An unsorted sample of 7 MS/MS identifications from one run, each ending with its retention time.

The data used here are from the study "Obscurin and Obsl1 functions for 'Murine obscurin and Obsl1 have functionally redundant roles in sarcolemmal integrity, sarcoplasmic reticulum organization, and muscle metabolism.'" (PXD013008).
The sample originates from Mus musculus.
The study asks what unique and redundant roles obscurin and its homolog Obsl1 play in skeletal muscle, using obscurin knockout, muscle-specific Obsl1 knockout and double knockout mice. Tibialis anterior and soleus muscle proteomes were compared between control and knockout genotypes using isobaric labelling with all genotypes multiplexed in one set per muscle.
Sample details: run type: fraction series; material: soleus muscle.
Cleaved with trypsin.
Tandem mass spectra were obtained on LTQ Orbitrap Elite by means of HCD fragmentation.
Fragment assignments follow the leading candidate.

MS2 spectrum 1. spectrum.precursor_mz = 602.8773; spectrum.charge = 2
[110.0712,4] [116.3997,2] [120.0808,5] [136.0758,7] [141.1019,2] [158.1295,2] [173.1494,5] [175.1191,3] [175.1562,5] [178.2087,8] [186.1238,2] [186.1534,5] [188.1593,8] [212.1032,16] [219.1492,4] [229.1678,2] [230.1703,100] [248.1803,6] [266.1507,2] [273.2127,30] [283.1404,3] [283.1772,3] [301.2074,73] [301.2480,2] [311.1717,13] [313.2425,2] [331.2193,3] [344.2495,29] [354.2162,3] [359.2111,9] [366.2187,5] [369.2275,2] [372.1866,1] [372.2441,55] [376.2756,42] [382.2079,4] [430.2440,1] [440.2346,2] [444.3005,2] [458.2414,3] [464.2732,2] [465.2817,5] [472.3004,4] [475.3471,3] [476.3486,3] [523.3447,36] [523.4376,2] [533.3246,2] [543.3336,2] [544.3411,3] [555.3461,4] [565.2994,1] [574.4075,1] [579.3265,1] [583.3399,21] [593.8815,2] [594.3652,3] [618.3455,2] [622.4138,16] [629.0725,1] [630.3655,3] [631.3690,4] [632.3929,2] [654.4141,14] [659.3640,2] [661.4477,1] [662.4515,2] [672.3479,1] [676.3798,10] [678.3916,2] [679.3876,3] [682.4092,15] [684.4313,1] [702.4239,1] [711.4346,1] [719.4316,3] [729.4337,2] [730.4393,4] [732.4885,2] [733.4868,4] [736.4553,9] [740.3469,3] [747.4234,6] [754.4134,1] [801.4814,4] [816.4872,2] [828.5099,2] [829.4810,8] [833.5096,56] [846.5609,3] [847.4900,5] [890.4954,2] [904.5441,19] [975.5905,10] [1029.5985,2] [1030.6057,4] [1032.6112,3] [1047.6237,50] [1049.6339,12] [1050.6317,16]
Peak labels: 120.0808 imm. F, 212.1032 internal PN, 230.1703 cleaved tag, 273.2127 a1+, 283.1404 internal APN, 301.2074 b1+, 311.1717 internal PNV, 344.2495 a2+, 372.2441 b2+, 376.2756 y1+, 382.2079 internal APNV, 458.2414 internal PNVF, 523.3447 y2+, 555.3461 a4+, 583.3399 b4+, 594.3652 precursor-NH3++, 622.4138 y3+, 654.4141 a5+, 682.4092 b5+, 719.4316 y4-NH3+, 736.4553 y4+, 801.4814 a6+, 816.4872 y5-NH3+, 829.4810 b6+, 833.5096 y5+, 904.5441 y6+
Peptide call: [+229.1629]-AAPNVFK[+229.1629]
Match confidence: confident, 99%
Elution time: 35.6 minutes

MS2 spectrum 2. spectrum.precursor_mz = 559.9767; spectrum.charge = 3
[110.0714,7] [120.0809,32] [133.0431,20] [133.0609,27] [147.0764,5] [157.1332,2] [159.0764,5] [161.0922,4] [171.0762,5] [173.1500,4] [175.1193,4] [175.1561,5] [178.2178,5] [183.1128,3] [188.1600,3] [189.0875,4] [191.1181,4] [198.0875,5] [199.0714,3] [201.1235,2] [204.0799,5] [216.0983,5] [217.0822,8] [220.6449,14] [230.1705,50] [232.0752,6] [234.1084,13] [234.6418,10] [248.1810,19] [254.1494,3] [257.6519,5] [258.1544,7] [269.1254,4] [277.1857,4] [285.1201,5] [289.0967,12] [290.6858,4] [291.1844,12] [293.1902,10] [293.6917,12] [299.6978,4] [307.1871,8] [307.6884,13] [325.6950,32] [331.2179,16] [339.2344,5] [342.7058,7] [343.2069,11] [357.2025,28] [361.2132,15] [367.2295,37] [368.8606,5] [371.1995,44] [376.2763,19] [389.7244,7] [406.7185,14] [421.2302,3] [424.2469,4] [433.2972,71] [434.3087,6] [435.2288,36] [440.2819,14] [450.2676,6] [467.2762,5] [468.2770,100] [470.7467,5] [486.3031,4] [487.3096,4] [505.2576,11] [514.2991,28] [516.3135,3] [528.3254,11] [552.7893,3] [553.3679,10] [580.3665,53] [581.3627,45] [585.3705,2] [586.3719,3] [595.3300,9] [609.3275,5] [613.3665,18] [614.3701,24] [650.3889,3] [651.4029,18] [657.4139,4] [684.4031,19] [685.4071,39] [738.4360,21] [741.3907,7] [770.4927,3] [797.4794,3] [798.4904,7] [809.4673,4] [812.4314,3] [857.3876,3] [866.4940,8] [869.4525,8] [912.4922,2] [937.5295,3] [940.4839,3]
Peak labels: 110.0714 imm. H, 120.0809 imm. F, 133.0431 imm. C(cam), 159.0764 internal AS, 198.0875 internal GAS-H2O, 204.0799 internal C[+57.0215]A-CO, 216.0983 internal GAS, 230.1705 cleaved tag, 232.0752 internal C[+57.0215]A, 234.6418 b2++, 289.0967 internal C[+57.0215]AG, 290.6858 y3++, 291.1844 b3++, 331.2179 b1+, 371.1995 b4++, 376.2763 y1+, 406.7185 b5++, 433.2972 y2+, 435.2288 b6++, 440.2819 a2+, 450.2676 b2-H2O+, 468.2770 b2+, 470.7467 b7++, 505.2576 b8-H2O++, 553.3679 a3+, 580.3665 y3+, 581.3627 b3+, 651.4029 y4+, 738.4360 y5+, 741.3907 b4+, 809.4673 y6+, 812.4314 b5+, 866.4940 y7+, 869.4525 b6+, 912.4922 a7+, 937.5295 y8+, 940.4839 b7+
Peptide call: [+229.1629]-THIC[+57.0215]AGASAFGK[+229.1629]
Match confidence: confident, 99%
Elution time: 32.7 minutes

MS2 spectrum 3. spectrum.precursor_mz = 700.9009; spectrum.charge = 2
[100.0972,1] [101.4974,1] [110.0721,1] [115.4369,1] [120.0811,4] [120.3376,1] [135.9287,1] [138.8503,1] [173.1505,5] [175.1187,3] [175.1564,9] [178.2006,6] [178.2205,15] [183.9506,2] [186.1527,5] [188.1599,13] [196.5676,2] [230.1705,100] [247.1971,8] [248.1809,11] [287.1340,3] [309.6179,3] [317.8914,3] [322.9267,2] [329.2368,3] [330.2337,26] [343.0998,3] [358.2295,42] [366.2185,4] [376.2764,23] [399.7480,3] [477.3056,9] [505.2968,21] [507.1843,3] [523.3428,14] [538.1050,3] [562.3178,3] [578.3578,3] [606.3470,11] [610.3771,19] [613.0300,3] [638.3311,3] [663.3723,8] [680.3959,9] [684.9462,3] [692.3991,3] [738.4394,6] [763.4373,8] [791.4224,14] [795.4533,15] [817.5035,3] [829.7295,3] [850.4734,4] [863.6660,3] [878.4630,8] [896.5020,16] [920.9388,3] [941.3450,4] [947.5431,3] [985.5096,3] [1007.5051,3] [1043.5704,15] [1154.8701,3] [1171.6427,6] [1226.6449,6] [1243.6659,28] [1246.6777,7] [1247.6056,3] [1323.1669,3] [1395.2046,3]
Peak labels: 120.0811 imm. F, 230.1705 cleaved tag, 287.1340 internal TGQ, 330.2337 a1+, 358.2295 b1+, 376.2764 y1+, 477.3056 a2+, 505.2968 b2+, 523.3428 y2+, 578.3578 a3+, 606.3470 b3+, 610.3771 y3+, 663.3723 b4+, 692.3991 precursor-NH3++, 738.4394 y4+, 791.4224 b5+, 795.4533 y5+, 878.4630 b6+, 896.5020 y6+, 1007.5051 b7-H2O+, 1043.5704 y7+
Peptide call: [+229.1629]-QFTGQSFK[+229.1629]
Match confidence: confident, 99%
Elution time: 34.0 minutes

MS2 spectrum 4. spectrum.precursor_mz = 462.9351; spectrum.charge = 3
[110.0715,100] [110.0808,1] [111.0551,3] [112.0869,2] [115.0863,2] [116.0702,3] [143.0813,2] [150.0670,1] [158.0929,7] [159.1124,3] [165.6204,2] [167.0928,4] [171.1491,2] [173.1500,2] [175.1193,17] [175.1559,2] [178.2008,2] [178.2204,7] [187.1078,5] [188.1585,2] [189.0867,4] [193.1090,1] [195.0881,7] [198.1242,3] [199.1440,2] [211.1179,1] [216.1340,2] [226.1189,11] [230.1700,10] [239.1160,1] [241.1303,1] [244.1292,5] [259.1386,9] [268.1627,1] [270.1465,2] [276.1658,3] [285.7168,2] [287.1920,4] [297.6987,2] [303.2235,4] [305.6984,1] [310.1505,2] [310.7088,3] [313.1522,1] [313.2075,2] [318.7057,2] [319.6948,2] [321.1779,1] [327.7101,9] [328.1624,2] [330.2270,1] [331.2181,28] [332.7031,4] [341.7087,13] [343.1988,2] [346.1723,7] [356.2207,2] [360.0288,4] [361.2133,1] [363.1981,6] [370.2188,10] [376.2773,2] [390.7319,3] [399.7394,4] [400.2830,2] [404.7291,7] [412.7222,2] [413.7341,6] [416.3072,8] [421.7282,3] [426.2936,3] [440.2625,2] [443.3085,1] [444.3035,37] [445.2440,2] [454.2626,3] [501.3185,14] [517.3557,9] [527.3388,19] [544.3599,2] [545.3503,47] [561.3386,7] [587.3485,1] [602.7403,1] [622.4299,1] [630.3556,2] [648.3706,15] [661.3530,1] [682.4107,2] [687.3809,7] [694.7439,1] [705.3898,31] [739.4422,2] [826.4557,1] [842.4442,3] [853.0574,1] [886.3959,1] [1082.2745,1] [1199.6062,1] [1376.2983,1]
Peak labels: 110.0715 imm. H, 112.0869 imm. R-NH3, 158.0929 y1-NH3+, 159.1124 internal SV-CO, 167.0928 internal HG-CO, 171.1491 internal VV-CO, 175.1193 y1+, 187.1078 internal SV, 189.0867 internal ST, 195.0881 internal HG, 199.1440 internal VV, 211.1179 internal TH-CO, 226.1189 internal GSV-H2O, 230.1700 cleaved tag, 239.1160 internal TH, 244.1292 internal GSV, 259.1386 y2-NH3+, 276.1658 y2+, 303.2235 a1+, 331.2181 b1+, 332.7031 b4-H2O++, 341.7087 b4++, 343.1988 internal GSVV, 346.1723 y3-NH3+, 361.2133 b5-H2O++, 363.1981 y3+, 370.2188 b5++, 404.7291 b6-H2O++, 412.7222 y8-H2O++, 413.7341 b6++, 416.3072 a2+, 421.7282 y8++, 426.2936 b2-H2O+, 444.3035 b2+, 445.2440 y4-NH3+, 454.2626 b7-H2O++, 517.3557 a3+, 527.3388 b3-H2O+, 545.3503 b3+, 561.3386 y5+, 630.3556 y6-H2O+, 648.3706 y6+, 682.4107 b4+, 687.3809 y7-H2O+, 705.3898 y7+, 826.4557 b6+, 842.4442 y8+
Peptide call: [+229.1629]-TLTHGSVVSTR
Match confidence: confident, 99%
Elution time: 21.1 minutes

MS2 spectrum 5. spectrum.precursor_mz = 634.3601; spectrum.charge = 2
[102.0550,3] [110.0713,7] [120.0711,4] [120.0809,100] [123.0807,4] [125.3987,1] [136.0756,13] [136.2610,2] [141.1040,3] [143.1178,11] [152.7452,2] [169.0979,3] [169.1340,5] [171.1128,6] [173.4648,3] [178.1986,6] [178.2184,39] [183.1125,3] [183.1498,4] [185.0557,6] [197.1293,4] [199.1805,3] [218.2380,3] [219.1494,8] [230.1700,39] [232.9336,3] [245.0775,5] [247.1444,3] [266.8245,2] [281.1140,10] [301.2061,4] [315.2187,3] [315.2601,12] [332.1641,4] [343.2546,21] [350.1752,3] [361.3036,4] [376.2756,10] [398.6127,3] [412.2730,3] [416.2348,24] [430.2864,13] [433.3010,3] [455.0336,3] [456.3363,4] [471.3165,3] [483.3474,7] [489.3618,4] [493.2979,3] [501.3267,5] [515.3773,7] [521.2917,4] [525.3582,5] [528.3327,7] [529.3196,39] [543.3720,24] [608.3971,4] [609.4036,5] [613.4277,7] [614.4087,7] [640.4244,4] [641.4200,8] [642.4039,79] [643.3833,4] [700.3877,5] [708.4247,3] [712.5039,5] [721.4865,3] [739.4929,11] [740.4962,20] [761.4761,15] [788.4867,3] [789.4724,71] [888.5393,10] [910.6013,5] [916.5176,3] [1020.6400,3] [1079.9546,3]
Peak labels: 120.0809 imm. F, 219.1494 internal FV-CO, 230.1700 cleaved tag, 247.1444 internal FV, 281.1140 y2+, 301.2061 b1+, 416.2348 b2+, 501.3267 a3+, 529.3196 b3+, 614.4087 a4+, 642.4039 b4+, 761.4761 a5+, 789.4724 b5+, 888.5393 b6+
Peptide call: [+229.1629]-ADLIFVVFD
Match confidence: confident, 98%
Elution time: 82.2 minutes

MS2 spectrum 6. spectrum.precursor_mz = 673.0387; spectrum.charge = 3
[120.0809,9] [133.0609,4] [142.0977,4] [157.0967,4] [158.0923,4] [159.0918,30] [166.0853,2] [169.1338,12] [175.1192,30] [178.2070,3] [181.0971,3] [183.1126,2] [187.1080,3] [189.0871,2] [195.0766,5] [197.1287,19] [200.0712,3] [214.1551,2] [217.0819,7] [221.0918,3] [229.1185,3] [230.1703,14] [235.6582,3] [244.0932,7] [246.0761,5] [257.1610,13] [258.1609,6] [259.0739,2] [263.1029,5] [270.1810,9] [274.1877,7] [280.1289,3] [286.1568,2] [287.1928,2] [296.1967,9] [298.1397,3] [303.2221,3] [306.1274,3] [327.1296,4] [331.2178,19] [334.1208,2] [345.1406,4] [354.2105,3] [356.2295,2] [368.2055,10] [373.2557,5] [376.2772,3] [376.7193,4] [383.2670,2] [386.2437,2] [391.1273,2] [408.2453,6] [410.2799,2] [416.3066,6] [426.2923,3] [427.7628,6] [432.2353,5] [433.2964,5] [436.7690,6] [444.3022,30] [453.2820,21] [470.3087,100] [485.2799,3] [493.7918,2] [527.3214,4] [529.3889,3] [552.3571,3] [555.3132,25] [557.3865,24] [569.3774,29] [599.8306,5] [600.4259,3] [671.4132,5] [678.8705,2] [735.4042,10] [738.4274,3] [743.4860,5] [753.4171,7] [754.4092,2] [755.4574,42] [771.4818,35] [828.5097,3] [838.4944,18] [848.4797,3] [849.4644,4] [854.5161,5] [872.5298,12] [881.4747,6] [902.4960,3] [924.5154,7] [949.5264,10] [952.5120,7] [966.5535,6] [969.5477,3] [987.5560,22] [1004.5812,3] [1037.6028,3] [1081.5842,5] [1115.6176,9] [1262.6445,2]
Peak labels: 158.0923 y1-NH3+, 159.0918 imm. W, 169.1338 internal VP-CO, 175.1192 y1+, 189.0871 internal TD-CO, 197.1287 internal VP, 217.0819 internal TD, 229.1185 internal LD, 230.1703 cleaved tag, 235.6582 y4++, 244.0932 internal DQ, 257.1610 y2-NH3+, 258.1609 internal WV-CO, 274.1877 y2+, 286.1568 internal WV, 296.1967 internal VPV, 303.2221 a1+, 306.1274 internal M[+15.9949]W-CO, 327.1296 internal TDQ-H2O, 331.2178 b1+, 334.1208 internal M[+15.9949]W, 345.1406 internal TDQ, 356.2295 y3-NH3+, 373.2557 y3+, 391.1273 internal DQM[+15.9949], 416.3066 a2+, 426.2923 b2-H2O+, 444.3022 b2+, 453.2820 y4-NH3+, 470.3087 y4+, 529.3889 a3+, 557.3865 b3+, 569.3774 y5+, 738.4274 y6-NH3+, 743.4860 a5+, 755.4574 y6+, 771.4818 b5+, 838.4944 y7-CH4SO+, 854.5161 b6-H2O+, 872.5298 b6+, 902.4960 y7+, 966.5535 y8-CH4SO+, 969.5477 b7-H2O+, 987.5560 b7+, 1081.5842 y9-CH4SO+, 1115.6176 b8+, 1262.6445 b9+
Peptide call: [+229.1629]-TILDVTDQM[+15.9949]WVPVVR
Match confidence: confident, 99%
Elution time: 73.9 minutes

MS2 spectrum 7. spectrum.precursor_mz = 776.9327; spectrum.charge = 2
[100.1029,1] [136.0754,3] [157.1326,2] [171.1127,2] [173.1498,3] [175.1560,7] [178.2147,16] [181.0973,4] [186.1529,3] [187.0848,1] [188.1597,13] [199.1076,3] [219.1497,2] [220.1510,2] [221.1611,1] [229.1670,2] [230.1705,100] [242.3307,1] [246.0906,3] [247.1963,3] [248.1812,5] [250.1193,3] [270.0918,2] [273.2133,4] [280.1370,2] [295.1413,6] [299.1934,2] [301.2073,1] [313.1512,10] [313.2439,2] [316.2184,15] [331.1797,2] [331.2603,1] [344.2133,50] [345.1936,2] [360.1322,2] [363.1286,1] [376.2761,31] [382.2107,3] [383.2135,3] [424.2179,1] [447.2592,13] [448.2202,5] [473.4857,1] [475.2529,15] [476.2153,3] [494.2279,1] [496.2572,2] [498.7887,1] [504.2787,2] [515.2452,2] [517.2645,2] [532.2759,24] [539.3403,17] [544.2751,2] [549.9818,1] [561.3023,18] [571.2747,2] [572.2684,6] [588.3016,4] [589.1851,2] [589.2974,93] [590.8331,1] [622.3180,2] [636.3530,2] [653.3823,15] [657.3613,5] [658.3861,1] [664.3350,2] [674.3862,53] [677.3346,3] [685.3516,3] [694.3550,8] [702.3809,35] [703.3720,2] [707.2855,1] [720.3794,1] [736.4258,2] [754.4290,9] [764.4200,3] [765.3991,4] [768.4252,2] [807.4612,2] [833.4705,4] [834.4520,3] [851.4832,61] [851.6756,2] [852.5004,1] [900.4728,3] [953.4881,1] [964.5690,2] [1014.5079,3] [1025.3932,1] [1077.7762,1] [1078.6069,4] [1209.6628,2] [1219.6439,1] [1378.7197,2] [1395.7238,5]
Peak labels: 136.0754 imm. Y, 171.1127 internal GI, 181.0973 internal PT-H2O, 199.1076 internal PT, 230.1705 cleaved tag, 246.0906 internal MGG, 295.1413 internal PTN-H2O, 313.1512 internal PTN, 316.2184 a1+, 344.2133 b1+, 376.2761 y1+, 447.2592 a2+, 475.2529 b2+, 476.2153 internal PTNY, 504.2787 a3+, 515.2452 b3-NH3+, 532.2759 b3+, 539.3403 y2+, 561.3023 a4+, 572.2684 b4-NH3+, 589.2974 b4+, 636.3530 y3-NH3+, 653.3823 y3+, 674.3862 a5+, 685.3516 b5-NH3+, 702.3809 b5+, 736.4258 y4-H2O+, 754.4290 y4+, 768.4252 precursor-NH3++, 833.4705 y5-H2O+, 834.4520 y5-NH3+, 851.4832 y5+, 900.4728 b7+, 964.5690 y6+, 1078.6069 y8+
Peptide call: [+229.1629]-NMGGIPTNYK[+229.1629]
Match confidence: confident, 99%
Elution time: 36.1 minutes